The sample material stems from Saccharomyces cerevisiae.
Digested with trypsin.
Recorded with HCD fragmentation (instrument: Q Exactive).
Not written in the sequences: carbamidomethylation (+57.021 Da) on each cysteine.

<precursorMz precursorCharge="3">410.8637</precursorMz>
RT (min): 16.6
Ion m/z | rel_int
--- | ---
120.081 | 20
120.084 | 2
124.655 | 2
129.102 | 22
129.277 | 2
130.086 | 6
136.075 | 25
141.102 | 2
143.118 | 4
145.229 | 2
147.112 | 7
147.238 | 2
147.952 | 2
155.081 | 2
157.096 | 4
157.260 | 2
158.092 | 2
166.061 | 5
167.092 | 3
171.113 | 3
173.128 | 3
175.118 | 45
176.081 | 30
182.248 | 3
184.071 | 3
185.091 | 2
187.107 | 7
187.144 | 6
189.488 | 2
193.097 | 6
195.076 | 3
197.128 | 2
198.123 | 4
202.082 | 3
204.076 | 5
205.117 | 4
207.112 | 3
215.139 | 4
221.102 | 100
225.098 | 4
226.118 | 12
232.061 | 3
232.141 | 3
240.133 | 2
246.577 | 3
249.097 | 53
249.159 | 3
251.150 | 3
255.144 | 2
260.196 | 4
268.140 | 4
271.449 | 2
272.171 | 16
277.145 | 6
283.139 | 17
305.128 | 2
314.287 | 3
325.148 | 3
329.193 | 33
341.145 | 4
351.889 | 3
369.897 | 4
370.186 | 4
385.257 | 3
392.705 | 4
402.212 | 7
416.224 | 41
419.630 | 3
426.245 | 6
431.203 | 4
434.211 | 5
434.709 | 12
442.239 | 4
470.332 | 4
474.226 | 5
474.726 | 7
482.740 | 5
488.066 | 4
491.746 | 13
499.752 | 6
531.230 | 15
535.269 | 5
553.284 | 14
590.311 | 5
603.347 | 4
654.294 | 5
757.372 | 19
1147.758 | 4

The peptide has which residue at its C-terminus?
Arginine, i.e. R.

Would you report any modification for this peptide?
Yes. Modification(s): cyclisation to pyroglutamate on the N-terminus.

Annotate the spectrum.
y1 +R 175.118
y2 +G 232.141
y3 +P 329.193
y4 +S 416.224
y5 +H 553.284
y5^2 277.145
y7 +GF 757.372
y9^2 +PQ 491.746
b2 +(pyro)-QH 249.097
b5 +PQG 531.230
y1-17 158.092
y5-18 535.269
y5-18^2 268.140
y7-18^2 370.186
y8-18^2 434.211
y8-17^2 434.709
y9-18^2 482.740
a2 221.102
PG internal 155.081
SP-28 internal 157.096
SP internal 185.091
PQ-28 internal 198.123
HS internal 225.098
PQ internal 226.118
PQG internal 283.139
PQGFHS internal 654.294
imm(F) 120.081

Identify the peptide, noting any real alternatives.
(pyro)-QHPQGFHSPGR
How sure: 99%

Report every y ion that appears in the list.
y1, y2, y3, y4, y5, y7 and y9.